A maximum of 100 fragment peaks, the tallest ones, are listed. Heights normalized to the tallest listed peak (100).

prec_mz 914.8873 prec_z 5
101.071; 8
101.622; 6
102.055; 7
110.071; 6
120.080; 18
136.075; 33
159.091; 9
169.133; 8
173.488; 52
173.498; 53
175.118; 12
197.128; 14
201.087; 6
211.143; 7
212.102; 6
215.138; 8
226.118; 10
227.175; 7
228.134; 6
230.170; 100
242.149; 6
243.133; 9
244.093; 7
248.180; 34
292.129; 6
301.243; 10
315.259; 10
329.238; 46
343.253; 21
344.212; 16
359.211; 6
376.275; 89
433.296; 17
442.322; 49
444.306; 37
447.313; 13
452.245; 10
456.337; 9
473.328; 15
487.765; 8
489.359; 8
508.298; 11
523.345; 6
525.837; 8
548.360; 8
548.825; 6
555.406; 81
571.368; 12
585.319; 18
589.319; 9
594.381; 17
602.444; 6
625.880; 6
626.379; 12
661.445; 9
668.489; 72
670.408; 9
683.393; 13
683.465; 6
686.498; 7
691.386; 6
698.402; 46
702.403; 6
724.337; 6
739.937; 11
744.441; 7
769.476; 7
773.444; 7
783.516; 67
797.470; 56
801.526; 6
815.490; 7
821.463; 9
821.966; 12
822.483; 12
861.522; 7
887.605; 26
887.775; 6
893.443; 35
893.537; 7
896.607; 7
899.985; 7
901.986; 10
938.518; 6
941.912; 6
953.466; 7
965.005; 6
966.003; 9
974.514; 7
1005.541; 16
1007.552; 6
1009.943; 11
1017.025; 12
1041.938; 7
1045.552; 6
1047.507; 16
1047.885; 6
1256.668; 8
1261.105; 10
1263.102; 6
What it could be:
  [TMT6plex]-NPSGLVPVLENSQGQLIYESAITC[Carbamidomethyl]EYLDEAYPGK[TMT6plex]K[TMT6plex] 0.90
Modified residues: a TMT 6/10/11-plex tag on the N-terminus, carbamidomethylation on C24, a TMT 6/10/11-plex tag on K34 and a TMT 6/10/11-plex tag on K35; Chemical formula: C196[13C]12H328N45[15N]3O64S; Calculated mass: 4569.3921 Da; Precursor mass error: +1.7 ppm; Backbone bonds with an ion: 12 of 34; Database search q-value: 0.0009
Fragment assignments:
230.170 → intact tag
376.275 → y1
797.470 → b6
698.402 → b5
444.306 → y4++
136.075 → imm. Y
887.605 → y4
585.319 → b4
344.212 → b1
683.393 → y8++
821.966 → y10++ 13C
739.937 → y9++
670.408 → a5
966.003 → y12++
821.463 → y10++
525.837 → y5++
101.071 → imm. Q
102.055 → imm. E
769.476 → a6
625.880 → y7++
Likely co-fragmented peptide: [TMT6plex]-LLDTAFDLDAFK[TMT6plex], charge 2, m/z 914.02; its peaks: b2 456.337, y2 523.345, b3 571.368, y3 594.381, b7 1005.541, y9 1256.668

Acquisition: Species: Sus scrofa domesticus. Recorded for this sample: strain: Large White; material: myocardial tissue. Digestion protease: trypsin. Fragmentation by HCD; spectra measured on Orbitrap Fusion.